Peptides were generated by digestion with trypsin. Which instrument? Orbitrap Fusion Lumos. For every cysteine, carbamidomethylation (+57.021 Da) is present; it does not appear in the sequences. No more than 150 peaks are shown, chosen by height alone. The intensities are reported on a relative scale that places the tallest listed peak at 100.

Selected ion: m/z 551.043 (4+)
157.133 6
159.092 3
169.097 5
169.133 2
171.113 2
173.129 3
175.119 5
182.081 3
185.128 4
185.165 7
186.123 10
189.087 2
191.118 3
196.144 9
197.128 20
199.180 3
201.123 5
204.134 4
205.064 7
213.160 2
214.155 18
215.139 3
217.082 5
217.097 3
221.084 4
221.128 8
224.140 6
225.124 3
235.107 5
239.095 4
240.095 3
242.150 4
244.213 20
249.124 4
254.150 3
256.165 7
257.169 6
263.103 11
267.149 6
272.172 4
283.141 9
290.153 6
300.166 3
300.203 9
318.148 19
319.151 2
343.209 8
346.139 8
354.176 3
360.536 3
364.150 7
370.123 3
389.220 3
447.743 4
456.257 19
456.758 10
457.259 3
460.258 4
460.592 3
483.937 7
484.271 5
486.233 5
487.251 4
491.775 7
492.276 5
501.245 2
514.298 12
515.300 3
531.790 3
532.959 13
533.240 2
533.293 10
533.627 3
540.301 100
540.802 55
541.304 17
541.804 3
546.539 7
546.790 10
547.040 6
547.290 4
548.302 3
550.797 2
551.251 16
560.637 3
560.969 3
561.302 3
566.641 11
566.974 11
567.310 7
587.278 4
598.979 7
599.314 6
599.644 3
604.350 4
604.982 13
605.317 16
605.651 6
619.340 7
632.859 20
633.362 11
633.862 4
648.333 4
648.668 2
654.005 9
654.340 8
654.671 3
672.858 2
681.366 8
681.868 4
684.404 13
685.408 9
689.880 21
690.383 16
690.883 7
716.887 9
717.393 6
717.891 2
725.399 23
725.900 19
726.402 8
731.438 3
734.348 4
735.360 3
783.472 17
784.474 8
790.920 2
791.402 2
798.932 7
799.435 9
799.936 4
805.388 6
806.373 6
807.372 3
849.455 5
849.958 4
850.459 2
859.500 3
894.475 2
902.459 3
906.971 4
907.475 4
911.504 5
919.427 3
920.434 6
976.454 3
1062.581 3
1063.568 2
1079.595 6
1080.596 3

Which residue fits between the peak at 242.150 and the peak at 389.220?
Measured gap 147.070 versus residue mass 147.068: a match to phenylalanine (F).

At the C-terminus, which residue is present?
That is arginine (R).

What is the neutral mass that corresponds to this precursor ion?
The m/z less the proton mass (1.00728), all multiplied by 4, is 2200.143 Da.

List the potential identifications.
QLFDTFANGKPAPESLGRPR [0.99]

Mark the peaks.
y1 +R 175.119
y2 +P 272.172
y6^2 343.209
y8 +PE 911.504
y8^2 456.257
y9^2 +A 491.775
y10 +P 1079.595
y10^2 540.301
y10^3 360.536
y11^2 +K 604.350
y12^2 +G 632.859
y13^2 +N 689.880
y13^3 460.258
y14^2 +A 725.399
y14^3 483.937
y15^2 +F 798.932
y15^3 532.959
y16^2 +T 849.455
y16^3 566.641
y17^2 +D 906.971
y17^3 604.982
y18^3 +F 654.005
b2 +QL 242.150
b3 +F 389.220
y8-17 894.475
y8-17^2 447.743
y10-17^2 531.790
y13-17^2 681.366
y14-17^2 716.887
b2-18 224.140
b2-17 225.124
b4-18 486.233
b5-18 587.278
b6-18 734.348
b7-18 805.388
b7-17 806.373
b8-18 919.427
b9-18 976.454
a2 214.155
precursor-18^4 546.539
precursor-17^4 546.790
int PA 169.097
int LG 171.113
int SL-28 173.129
int GK 186.123
int DT-28 189.087
int SL 201.123
int DT 217.082
int TF-28 221.128
int FD-28 235.107
int TF 249.124
int FD 263.103
int NGK 300.166
int FDT-18 346.139
int FDT 364.150
y8^2 13C 456.758
y8^2 13C2 457.259
y13^3 13C 460.592
y14^3 13C 484.271
y9^2 13C 492.276
y15^3 13C 533.293
y15^3 13C2 533.627
y10^2 13C 540.802
y10^2 13C2 541.304
y10^2 13C3 541.804
precursor-17^4 13C 547.040
precursor-17^4 13C2 547.290
y16^3 13C 566.974
y16^3 13C2 567.310
y17^3 13C 605.317
y17^3 13C2 605.651
y12^2 13C 633.362
y12^2 13C2 633.862
y18^3 13C 654.340
y18^3 13C2 654.671
y13-17^2 13C 681.868
y13^2 13C 690.383
y13^2 13C2 690.883
y14-17^2 13C 717.393
y14-17^2 13C2 717.891
y14^2 13C 725.900
y14^2 13C2 726.402
y15^2 13C 799.435
y15^2 13C2 799.936
b7-17 13C 807.372
y16^2 13C 849.958
y16^2 13C2 850.459
y17^2 13C 907.475
y10 13C 1080.596

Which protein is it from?
Rab GDP dissociation inhibitor (EHI_167060, B1N309), residues 50 to 69; it is shared, with other genes numbering 1.

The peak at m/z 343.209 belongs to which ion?
Peak at m/z 343.209, assigned y6^2: the last 6 residues (SLGRPR), charge 2+.